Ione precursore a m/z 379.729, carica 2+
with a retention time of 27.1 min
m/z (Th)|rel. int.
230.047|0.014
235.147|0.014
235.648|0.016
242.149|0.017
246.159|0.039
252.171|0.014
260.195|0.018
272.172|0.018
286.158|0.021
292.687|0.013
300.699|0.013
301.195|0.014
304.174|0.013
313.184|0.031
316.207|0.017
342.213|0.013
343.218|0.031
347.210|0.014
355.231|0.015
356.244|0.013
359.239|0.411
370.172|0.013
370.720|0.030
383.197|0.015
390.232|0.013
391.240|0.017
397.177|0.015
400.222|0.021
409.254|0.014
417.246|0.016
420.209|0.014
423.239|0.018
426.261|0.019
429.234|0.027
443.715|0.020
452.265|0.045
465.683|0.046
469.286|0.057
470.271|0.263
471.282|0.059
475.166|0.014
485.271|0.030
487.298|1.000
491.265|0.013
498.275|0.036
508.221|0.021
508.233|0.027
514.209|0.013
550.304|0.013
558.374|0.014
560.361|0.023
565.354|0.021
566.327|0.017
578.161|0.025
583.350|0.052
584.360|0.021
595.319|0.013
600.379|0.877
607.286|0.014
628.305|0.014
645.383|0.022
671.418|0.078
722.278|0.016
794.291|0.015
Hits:
#1 SALQIAR: 0.99
PTMs: none
Chemical formula: C32H59N11O10
Calculated mass: 757.4446 Da
Bond coverage: 5 of 6
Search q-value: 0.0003
Order not shown by the fragments: A6-R7
Explained peaks:
| m/z | ion |
|---|---|
| 242.149 | internal LQ |
| 246.159 | y2 |
| 300.699 | y5 2+ |
| 313.184 | internal ALQ |
| 342.213 | y3-NH3 |
| 355.231 | internal LQI |
| 359.239 | y3 |
| 370.720 | p-H2O 2+ |
| 383.197 | b4-NH3 |
| 400.222 | b4 |
| 469.286 | y4-H2O |
| 470.271 | y4-NH3 |
| 487.298 | y4 |
| 566.327 | b6-H2O |
| 583.350 | y5-NH3 |
| 600.379 | y5 |
| 671.418 | y6 |

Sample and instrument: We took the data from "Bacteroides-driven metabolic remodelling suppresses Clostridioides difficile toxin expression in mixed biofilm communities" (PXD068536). Taxon: Phocaeicola dorei CL02T00C15. Experimental condition: strain: CL02T00C15; medium: SAB+ broth. Proteins were subjected to digestion with trypsin. What were the spectra measured on? timsTOF Pro.